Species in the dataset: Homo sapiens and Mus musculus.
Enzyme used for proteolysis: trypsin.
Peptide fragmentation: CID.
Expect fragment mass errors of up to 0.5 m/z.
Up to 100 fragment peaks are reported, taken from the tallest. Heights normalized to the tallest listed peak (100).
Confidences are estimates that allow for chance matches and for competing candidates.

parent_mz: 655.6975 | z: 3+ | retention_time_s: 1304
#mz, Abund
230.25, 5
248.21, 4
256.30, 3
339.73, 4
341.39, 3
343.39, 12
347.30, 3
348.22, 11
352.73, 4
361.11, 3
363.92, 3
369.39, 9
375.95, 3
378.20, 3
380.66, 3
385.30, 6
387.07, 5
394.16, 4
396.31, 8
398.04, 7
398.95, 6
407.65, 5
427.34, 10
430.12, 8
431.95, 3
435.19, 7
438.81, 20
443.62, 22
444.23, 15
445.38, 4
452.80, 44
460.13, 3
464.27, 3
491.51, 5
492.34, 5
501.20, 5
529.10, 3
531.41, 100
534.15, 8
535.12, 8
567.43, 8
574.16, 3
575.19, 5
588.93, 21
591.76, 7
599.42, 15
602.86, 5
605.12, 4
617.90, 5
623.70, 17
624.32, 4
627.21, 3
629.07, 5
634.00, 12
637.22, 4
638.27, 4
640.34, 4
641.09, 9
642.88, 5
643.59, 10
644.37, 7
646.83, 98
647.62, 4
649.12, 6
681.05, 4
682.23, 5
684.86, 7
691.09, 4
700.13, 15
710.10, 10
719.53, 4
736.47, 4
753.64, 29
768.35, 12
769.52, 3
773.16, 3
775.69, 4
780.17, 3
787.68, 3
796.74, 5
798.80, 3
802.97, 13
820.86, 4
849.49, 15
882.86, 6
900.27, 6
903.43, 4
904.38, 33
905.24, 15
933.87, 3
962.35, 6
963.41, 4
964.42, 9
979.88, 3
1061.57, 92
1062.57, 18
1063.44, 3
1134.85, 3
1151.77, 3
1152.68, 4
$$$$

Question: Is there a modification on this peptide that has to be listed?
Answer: Yes: carbamidomethylation on C3 and a TMT 6/10/11-plex tag on K6.

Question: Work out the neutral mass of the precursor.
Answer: 1964.071 Da, obtained as 3 × (m/z − 1.00728).

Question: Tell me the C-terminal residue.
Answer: Arginine (R)

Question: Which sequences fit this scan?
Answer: ISC[Carbamidomethyl]VSK[TMT6plex]PPVSNPTPPR (99%)

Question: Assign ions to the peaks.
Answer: 369.39 = y3, 567.43 = y5, 768.35 = y7, 964.42 = y9, 1061.57 = y10, 531.41 = y10^2, 710.10 = y11^2, 753.64 = y12^2, 802.97 = y13^2, 361.11 = b3, 460.13 = b4, 904.38 = b6, 452.80 = b6^2, 599.42 = b9^2, 700.13 = b11^2, 634.00 = b10-18^2, 769.52 = y7 M+1, 905.24 = b6 M+1, 1062.57 = y10 M+1

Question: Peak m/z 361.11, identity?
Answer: At m/z 361.11: b3, corresponding to the first 3 residues (ISC), charge 1+.

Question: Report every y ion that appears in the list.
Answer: y3, y5, y7, y9, y10, y11, y12 and y13.

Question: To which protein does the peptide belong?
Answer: Dual specificity mitogen-activated protein kinase kinase 3 (Map2k3, O09110, Mus musculus), residues 27 to 42.

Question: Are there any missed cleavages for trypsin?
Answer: There are none.